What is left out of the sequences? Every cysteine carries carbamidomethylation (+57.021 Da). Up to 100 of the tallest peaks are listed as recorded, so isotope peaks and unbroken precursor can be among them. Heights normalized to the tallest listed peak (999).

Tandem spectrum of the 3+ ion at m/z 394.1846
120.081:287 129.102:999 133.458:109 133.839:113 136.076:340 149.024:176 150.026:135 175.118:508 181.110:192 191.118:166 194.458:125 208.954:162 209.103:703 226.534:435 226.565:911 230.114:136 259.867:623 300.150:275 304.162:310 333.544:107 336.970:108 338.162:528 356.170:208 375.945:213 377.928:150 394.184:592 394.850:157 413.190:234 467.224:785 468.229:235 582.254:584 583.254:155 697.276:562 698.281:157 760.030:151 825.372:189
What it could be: {"HAFKDDYER": "99%"}
Mods: none; Formula: C52H73N15O17; Intensity explained: 58%; Measured neutral mass: 1179.532 Da; Stretches of unproven order: H1-A2
Annotated peaks:
F immonium	120.081
Y immonium	136.076
y(1)	175.118
a(2)	181.110
b(2)	209.103
b(5)++	300.150
y(2)	304.162
b(3)-H2O	338.162
b(3)	356.170
p+++	394.184
y(6)++	413.190
y(3)	467.224
y(3) M+1	468.229
y(4)	582.254
y(4) M+1	583.254
y(5)	697.276
y(5) M+1	698.281
y(6)	825.372

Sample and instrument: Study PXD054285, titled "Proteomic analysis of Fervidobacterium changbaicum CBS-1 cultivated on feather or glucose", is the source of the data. Taxon: Fervidobacterium changbaicum. Sample details: strain: CBS-1; genome: CP026721. Digestion: trypsin. The spectra were recorded on Orbitrap Exploris 480.